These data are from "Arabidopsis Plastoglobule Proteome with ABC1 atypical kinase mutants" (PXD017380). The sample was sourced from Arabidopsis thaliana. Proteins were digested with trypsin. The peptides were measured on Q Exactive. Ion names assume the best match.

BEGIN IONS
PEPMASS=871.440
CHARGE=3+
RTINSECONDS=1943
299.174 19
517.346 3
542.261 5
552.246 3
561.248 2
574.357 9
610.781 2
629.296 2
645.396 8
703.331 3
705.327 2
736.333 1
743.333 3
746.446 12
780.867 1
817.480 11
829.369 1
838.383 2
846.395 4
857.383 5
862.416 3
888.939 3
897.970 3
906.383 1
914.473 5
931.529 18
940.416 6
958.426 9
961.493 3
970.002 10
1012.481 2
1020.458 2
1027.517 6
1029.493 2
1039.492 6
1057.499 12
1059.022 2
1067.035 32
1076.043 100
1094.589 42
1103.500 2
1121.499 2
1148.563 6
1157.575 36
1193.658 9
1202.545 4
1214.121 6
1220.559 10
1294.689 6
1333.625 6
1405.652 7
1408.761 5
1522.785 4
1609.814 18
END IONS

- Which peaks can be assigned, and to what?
  574.357: y6 | 645.396: y7 | 746.446: y8 | 817.480: y9 | 931.529: y10 | 1094.589: y11 | 1193.658: y12 | 1294.689: y13 | 1408.761: y14 | 1522.785: y15 | 1609.814: y16 | 897.970: y17^2+ | 970.002: y19^2+ | 1027.517: y20^2+ | 1076.043: y21^2+ | 1157.575: y22^2+ | 1214.121: y23^2+ | 299.174: b3 | 961.493: y19-NH3^2+ | 1067.035: y21-H2O^2+ | 1148.563: y22-H2O^2+ | 542.261: b5-NH3 | 1039.492: b20-H2O^2+ | 629.296: int PDGSK(cam)S

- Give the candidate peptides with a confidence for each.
  1) GQIYPDGSK(cam)SNNTVYNATAGGIISK, 0.85

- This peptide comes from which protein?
  Cytochrome f (petA, P56771), residues 192 to 216 (shared; other genes: 1).

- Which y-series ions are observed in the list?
  y6, y7, y8, y9, y10, y11, y12, y13, y14, y15, y16, y17, y19, y20, y21, y22 and y23.

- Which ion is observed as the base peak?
  m/z 1076.043 corresponds to y21^2+, i.e. the last 21 residues (PDGSKSNNTVYNATAGGIISK), charge 2+.

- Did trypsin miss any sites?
  None.